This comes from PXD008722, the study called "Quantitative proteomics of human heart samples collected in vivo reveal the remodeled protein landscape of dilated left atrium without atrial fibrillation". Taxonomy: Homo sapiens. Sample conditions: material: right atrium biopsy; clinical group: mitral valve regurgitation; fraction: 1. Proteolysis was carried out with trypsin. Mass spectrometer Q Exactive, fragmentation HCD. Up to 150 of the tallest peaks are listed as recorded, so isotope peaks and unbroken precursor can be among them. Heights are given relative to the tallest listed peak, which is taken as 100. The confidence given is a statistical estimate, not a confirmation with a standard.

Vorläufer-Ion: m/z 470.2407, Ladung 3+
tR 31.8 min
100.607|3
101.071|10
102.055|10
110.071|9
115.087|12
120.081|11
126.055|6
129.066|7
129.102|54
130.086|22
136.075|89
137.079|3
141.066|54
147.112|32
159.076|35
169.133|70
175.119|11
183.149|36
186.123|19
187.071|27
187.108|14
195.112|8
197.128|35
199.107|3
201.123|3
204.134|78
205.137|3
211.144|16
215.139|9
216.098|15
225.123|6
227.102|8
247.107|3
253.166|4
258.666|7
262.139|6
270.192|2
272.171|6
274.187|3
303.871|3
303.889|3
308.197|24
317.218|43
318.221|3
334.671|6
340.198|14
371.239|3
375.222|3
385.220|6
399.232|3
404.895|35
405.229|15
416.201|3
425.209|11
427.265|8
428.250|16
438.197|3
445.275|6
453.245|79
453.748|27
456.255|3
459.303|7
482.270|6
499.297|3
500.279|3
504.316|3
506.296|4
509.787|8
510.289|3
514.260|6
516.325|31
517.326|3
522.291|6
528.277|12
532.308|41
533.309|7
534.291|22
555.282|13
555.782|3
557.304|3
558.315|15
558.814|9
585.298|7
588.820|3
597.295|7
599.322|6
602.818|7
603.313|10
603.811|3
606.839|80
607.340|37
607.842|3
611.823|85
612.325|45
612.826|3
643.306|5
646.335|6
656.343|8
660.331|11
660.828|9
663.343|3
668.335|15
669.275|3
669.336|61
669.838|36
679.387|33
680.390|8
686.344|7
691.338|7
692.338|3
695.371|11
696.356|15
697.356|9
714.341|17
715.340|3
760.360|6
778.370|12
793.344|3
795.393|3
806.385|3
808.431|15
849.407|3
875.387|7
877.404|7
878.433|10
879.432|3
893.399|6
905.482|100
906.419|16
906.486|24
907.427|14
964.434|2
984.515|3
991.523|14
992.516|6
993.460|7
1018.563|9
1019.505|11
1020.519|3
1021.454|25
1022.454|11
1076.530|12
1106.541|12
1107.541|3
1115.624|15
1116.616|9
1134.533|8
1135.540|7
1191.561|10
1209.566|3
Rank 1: ADLRET[Formyl]YSQLGK - probable
Modifications: formylation on T6; Chemical formula: C60H97N17O22; Theoretical neutral mass: 1407.6994 Da; Precursor mass error: +0.6 ppm; Explained intensity: 40%; Protein: Myosin regulatory light chain 2, atrial isoform (MYL7, Q01449); Position in protein: 55-66
Ion assignments: 101.071 imm(Q), 102.055 imm(E), 129.102 y1-H2O, 130.086 y1-NH3, 136.075 imm(Y), 137.079 imm(Y)+i, 147.112 y1, 159.076 a2, 186.123 y2-H2O, 187.071 b2, 187.108 y2-NH3, 204.134 y2, 205.137 y2+i, 317.218 y3, 318.221 y3+i, 385.220 int. DLR, 399.232 int. LRE, 427.265 y4-H2O, 428.250 y4-NH3, 445.275 y4, 456.255 b4, 514.260 int. DLRE, 528.277 int. LRET[Formyl], 532.308 y5, 533.309 y5+i, 555.282 y9²⁺, 555.782 y9²⁺+i, 557.304 a5, 585.298 b5, 602.818 y10-H2O²⁺, 603.313 y10-NH3²⁺, 603.811 y10-NH3²⁺+i, 611.823 y10²⁺, 612.325 y10²⁺+i, 612.826 y10²⁺+2i, 660.331 y11-H2O²⁺, 660.828 y11-H2O²⁺+i, 669.336 y11²⁺, 669.838 y11²⁺+i, 686.344 a6, 695.371 y6, 714.341 b6, 715.340 b6+i, 849.407 a7, 877.404 b7, 964.434 b8